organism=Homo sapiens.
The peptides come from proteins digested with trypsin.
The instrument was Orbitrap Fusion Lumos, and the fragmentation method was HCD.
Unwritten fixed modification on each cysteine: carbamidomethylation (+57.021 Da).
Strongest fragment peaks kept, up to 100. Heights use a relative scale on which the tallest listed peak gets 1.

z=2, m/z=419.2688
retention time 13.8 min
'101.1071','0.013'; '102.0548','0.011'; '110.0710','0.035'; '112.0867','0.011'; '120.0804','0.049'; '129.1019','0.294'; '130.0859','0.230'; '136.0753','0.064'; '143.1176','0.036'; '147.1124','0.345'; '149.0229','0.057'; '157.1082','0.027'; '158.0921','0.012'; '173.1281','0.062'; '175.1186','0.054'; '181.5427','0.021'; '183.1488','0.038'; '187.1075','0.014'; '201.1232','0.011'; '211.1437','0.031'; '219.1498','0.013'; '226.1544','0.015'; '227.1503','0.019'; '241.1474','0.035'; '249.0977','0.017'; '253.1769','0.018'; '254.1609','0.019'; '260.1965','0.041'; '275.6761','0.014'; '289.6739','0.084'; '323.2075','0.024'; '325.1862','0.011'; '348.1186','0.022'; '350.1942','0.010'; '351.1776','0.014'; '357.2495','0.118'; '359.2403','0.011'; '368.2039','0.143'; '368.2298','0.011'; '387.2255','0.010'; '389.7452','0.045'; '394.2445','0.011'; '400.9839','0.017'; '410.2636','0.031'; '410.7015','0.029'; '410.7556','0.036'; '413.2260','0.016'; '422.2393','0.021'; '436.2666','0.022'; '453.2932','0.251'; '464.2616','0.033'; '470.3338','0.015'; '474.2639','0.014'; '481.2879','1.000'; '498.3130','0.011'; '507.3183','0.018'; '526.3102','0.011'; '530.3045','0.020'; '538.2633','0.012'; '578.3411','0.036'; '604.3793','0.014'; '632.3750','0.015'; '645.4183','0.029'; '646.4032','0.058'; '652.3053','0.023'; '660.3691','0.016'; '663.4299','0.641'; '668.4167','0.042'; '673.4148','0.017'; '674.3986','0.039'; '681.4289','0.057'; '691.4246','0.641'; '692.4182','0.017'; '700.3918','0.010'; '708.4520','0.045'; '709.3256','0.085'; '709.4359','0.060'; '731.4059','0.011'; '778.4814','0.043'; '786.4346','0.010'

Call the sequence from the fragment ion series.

The precursor at m/z 419.2688, charge 2+, has a neutral mass of 836.523 Da.

y series from the C-terminal end, starting value H2O + H+ (19.018):
y1 147.1124: +128.0946 = K
y2 260.1965: +113.0841 = L/I
y3 357.2495: +97.0530 = P
y4 470.3338: +113.0843 = L/I
y6 681.4289: +211.0951 = maybe N + P; order not shown
What remains between the final y ion and the whole peptide (MH+)? 156.10 = R

b ions: N-terminus first, starting mass one proton (1.007):
b2 254.1609: +253.1536 = maybe P + R; order not shown
b3 368.2039: +114.0430 = N
b4 481.2879: +113.0840 = L/I
b5 578.3411: +97.0532 = P
b6 691.4246: +113.0835 = L/I
Gap from the last b ion to MH+ - H2O: 128.10 = K

b 254.1609 plus y 681.4289 differs from the neutral mass plus two protons by 97.05 = P

So the match is RPNLPLK, and its mass works out to 836.523 Da. Caveat: nothing in these steps tells L from I.

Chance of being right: 99%
Peak labels: 101.1071 = immonium K, 112.0867 = immonium R-NH3, 129.1019 = y1-H2O, 130.0859 = y1-NH3, 147.1124 = y1, 183.1488 = internal LP-CO, 211.1437 = internal LP, 241.1474 = b4^2+, 254.1609 = b2, 260.1965 = y2, 289.6739 = b5^2+, 325.1862 = internal PNL, 350.1942 = b3-H2O, 351.1776 = b3-NH3, 357.2495 = y3, 368.2039 = b3, 410.2636 = p-H2O^2+, 410.7556 = p-NH3^2+, 422.2393 = internal PNLP, 453.2932 = a4, 464.2616 = b4-NH3, 470.3338 = y4, 481.2879 = b4, 578.3411 = b5, 663.4299 = a6, 673.4148 = b6-H2O, 674.3986 = b6-NH3, 681.4289 = y6, 691.4246 = b6